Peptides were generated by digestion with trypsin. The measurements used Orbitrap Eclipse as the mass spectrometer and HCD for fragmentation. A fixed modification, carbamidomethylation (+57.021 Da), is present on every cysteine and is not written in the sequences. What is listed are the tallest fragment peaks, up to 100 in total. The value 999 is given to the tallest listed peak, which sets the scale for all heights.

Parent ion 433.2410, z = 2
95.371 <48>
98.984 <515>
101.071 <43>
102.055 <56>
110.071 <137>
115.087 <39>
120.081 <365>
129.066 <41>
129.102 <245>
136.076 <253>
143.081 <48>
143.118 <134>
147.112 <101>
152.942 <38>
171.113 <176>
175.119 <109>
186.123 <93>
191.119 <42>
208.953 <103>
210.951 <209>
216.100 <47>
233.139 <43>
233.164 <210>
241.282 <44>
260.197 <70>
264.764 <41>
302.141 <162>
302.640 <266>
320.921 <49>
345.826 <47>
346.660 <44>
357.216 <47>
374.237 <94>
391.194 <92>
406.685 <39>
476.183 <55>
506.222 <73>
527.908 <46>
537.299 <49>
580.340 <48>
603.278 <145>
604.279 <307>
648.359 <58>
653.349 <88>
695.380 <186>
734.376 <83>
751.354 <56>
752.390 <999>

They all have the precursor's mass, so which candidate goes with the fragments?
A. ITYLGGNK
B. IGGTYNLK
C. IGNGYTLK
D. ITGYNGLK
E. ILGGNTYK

B, that is, IGGTYNLK. Match counts for b and y ions: 2 for A, 7 for B, 5 for C, 3 for D and 2 for E.

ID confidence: 0.99
Labelled peaks: 129.102 = y1-18; 136.076 = imm. Y; 143.118 = a2; 147.112 = y1; 171.113 = b2; 260.197 = y2; 357.216 = y3-17; 374.237 = y3; 391.194 = internal YNL; 537.299 = y4; 695.380 = y6; 734.376 = y7-18; 752.390 = y7